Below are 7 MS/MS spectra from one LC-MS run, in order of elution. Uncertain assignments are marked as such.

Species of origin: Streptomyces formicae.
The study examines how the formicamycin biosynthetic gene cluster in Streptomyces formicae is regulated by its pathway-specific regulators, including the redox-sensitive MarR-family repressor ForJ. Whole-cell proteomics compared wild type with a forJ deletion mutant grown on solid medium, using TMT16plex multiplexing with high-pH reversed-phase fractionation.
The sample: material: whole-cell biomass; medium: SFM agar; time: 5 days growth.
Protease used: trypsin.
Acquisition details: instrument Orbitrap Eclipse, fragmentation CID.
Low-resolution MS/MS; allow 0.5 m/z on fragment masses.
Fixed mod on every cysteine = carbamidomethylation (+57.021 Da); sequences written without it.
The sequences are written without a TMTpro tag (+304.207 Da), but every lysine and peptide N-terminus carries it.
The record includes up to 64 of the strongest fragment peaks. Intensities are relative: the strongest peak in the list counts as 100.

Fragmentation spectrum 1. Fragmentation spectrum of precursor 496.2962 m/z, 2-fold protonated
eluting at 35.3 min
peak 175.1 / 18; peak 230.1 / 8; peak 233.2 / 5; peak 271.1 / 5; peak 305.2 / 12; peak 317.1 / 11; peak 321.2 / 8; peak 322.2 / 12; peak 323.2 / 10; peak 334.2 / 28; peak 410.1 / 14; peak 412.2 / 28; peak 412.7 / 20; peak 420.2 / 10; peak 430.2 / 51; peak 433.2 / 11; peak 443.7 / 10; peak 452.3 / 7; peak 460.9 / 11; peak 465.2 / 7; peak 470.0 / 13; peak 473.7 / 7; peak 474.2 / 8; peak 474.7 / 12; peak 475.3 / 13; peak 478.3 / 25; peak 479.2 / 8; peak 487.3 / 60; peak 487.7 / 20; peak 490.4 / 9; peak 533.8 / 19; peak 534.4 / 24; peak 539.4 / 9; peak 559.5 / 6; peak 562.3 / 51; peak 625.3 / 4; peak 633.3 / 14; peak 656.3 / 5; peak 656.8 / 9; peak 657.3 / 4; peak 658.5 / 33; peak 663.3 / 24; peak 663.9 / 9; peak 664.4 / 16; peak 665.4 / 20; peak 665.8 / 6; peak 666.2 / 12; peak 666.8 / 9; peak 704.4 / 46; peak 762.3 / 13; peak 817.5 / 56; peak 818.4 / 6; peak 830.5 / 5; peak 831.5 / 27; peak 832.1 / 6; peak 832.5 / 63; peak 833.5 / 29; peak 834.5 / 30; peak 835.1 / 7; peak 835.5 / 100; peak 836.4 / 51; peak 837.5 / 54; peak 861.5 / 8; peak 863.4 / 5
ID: EAGAALR - 60% / DAAAALR - 10%
The fragments do not clearly separate these candidates.
Precursor neutral mass: 990.578 Da
Annotated peaks (top candidate):
| m/z | ion |
|---|---|
| 817.5 | b6 |
| 562.3 | b3 |
| 430.2 | y4 |
| 704.4 | b5 |
| 534.4 | a3 |
| 175.1 | y1 |
| 633.3 | b4 |
| 818.4 | b6 iso1 |
| 271.1 | y2-17 |

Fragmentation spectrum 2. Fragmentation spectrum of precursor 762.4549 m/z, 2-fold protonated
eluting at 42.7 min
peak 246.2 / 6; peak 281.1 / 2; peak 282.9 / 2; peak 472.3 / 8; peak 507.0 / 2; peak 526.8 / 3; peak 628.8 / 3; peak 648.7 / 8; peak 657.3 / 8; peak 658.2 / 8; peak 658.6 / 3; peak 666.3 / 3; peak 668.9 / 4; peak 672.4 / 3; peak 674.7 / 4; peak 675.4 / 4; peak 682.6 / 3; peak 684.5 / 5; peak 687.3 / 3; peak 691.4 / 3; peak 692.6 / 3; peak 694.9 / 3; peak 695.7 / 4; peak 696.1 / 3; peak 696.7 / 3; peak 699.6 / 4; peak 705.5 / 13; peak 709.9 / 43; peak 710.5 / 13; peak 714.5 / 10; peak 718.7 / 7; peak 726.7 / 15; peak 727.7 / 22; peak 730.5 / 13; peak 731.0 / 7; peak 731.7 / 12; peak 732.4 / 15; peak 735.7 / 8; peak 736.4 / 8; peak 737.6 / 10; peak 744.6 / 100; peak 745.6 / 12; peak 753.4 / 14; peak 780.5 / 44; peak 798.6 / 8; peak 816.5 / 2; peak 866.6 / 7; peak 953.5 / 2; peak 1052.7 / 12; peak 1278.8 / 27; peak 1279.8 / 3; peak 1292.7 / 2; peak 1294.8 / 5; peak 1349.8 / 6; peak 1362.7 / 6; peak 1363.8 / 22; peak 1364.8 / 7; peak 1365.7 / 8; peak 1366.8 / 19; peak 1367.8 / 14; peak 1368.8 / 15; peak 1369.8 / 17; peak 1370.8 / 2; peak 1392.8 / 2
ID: unknown
Precursor neutral mass: 1522.895 Da

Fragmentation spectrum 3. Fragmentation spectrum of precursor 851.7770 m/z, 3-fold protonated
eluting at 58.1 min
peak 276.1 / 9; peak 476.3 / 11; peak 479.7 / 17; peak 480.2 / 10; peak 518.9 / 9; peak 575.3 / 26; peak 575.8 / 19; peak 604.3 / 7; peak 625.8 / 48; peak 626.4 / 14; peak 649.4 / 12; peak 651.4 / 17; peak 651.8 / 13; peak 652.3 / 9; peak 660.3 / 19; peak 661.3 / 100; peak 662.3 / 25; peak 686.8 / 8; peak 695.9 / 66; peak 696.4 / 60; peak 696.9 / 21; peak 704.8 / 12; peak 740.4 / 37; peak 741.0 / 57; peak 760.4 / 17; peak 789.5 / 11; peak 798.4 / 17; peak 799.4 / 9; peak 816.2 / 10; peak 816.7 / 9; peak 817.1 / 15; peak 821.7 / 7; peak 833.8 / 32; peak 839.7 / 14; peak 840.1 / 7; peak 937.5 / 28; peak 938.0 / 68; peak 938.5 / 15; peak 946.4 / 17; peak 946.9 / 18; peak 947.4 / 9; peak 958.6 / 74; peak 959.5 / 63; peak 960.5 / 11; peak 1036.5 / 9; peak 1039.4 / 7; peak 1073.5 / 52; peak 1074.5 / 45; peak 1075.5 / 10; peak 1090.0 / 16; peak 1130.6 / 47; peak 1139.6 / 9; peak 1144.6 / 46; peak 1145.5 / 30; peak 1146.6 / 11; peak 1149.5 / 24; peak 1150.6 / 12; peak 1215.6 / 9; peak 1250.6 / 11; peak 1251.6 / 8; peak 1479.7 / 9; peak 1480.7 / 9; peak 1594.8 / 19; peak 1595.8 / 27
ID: no reliable match
Precursor neutral mass: 2552.309 Da

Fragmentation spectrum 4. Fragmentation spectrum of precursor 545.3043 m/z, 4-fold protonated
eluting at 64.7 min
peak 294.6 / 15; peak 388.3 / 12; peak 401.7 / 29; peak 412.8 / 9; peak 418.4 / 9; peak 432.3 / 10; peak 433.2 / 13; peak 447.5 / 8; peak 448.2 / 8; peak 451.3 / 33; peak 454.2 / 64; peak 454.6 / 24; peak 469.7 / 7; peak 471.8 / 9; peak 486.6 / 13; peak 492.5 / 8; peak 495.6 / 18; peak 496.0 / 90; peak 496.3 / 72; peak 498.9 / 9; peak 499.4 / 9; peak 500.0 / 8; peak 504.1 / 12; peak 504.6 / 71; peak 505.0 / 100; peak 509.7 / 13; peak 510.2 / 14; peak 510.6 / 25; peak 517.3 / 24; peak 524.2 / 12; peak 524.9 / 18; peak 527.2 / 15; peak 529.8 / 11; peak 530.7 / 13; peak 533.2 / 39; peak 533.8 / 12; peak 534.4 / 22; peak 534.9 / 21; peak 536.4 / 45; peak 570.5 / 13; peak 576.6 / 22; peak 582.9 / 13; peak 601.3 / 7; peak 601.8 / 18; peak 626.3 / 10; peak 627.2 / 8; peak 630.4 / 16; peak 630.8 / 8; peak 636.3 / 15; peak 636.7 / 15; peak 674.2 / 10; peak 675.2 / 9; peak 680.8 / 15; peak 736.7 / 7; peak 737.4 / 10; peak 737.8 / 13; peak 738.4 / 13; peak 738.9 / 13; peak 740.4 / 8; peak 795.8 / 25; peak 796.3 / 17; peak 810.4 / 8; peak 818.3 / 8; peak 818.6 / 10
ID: LVWDTGHQSYVHK - 90%
Modifications: only the fixed ones; Bond coverage: 9 of 12; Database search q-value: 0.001; Precursor neutral mass: 2177.188 Da
Annotated peaks:
| m/z | ion |
|---|---|
| 454.2 | y9^3 |
| 533.2 | y6^2 |
| 451.3 | y1 |
| 795.8 | b11^2 |
| 517.3 | b2 |
| 601.8 | y7^2 |
| 630.4 | y8^2 |
| 680.8 | y9^2 |
| 738.4 | y10^2 |
| 818.6 | b4 |
| 418.4 | b1 |

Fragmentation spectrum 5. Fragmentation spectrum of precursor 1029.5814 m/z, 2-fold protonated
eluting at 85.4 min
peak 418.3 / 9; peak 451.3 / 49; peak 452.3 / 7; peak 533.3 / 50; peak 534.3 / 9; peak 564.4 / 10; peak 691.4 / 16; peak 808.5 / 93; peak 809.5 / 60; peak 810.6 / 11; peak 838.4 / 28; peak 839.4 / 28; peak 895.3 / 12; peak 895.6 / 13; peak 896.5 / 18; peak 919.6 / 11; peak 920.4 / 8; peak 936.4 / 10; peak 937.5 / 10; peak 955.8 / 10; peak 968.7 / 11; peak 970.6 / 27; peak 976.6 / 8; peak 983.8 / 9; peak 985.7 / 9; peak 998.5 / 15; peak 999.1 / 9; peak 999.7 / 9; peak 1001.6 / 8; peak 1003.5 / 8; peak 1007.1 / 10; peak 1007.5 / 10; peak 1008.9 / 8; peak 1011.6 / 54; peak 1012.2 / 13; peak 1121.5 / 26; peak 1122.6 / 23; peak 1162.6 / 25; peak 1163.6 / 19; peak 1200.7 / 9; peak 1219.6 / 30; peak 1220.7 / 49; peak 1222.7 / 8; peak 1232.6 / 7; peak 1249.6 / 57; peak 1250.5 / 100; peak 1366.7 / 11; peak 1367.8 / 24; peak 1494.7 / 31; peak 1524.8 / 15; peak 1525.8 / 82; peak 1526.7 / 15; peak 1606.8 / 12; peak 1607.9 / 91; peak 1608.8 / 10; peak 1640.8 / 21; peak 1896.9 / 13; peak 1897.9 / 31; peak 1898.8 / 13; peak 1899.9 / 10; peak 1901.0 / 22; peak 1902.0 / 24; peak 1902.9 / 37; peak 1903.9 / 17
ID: none found
Precursor neutral mass: 2057.148 Da

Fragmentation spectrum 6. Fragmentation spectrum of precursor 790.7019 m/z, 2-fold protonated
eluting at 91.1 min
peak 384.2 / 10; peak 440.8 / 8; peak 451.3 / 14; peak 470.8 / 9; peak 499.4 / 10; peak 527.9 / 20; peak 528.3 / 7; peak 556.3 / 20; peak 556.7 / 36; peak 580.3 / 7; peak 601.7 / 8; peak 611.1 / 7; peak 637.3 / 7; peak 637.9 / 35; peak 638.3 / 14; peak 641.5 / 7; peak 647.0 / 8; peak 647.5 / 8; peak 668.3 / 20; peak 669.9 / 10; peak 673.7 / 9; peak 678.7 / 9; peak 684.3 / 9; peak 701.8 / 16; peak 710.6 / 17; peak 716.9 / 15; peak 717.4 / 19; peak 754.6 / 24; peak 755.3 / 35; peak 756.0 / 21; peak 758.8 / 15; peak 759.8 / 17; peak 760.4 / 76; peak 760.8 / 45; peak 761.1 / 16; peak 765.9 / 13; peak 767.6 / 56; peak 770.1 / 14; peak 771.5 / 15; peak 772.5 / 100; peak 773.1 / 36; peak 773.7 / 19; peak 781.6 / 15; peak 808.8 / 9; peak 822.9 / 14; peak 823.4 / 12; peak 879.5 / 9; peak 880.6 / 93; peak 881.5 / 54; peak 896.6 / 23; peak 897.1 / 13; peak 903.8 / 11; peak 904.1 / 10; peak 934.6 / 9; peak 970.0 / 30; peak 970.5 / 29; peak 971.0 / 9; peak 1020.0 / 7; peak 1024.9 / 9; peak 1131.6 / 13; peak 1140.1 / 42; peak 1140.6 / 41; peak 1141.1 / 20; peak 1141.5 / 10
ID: no confident match
Precursor neutral mass: 1579.389 Da

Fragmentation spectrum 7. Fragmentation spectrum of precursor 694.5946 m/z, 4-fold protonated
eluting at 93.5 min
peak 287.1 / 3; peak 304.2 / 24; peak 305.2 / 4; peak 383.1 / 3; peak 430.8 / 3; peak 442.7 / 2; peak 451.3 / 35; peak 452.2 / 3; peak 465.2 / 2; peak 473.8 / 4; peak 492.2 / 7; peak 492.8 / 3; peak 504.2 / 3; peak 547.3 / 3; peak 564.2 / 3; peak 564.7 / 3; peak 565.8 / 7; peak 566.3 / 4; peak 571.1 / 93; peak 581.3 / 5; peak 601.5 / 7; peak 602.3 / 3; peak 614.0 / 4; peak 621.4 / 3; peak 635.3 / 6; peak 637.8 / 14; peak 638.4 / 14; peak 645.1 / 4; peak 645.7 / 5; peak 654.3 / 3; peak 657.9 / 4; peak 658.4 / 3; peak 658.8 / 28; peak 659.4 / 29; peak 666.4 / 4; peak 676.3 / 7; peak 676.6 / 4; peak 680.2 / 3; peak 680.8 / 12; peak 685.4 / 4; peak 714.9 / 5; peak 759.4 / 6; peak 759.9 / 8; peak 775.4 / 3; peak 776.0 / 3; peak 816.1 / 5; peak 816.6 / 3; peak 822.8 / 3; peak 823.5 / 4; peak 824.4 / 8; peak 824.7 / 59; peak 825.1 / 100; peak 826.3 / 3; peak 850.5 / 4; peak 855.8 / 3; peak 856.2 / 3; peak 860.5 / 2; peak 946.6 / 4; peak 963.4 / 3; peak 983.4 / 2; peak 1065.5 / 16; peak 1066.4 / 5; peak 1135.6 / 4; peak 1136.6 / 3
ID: unidentified
Precursor neutral mass: 2774.349 Da